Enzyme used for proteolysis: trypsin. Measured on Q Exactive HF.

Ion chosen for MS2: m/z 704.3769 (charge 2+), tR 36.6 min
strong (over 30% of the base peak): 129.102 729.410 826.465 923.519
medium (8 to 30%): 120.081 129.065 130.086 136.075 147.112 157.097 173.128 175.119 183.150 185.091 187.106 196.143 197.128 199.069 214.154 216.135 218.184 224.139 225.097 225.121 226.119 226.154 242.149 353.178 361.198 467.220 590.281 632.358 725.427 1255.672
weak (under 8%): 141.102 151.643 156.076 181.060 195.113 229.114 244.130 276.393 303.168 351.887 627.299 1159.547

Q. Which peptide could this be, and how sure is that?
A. QIENPPPPLSSTK
Estimated probability: 0.99
Other candidates: none

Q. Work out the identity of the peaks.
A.
129.102  y1-H2O
130.086  y1-NH3
147.112  y1
214.154  a2
224.139  b2-H2O
225.121  b2-NH3
242.149  b2
353.178  b3-H2O
467.220  b4-H2O
632.358  y6
729.410  y7
826.465  y8
923.519  y9

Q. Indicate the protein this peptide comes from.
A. Eisosome core component (An07g08890, A0A254UBW3, Aspergillus niger), residues 17 to 29 (shared; other genes: 6).

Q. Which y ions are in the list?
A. y1, y6, y7, y8 and y9.

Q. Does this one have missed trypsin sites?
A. There are none.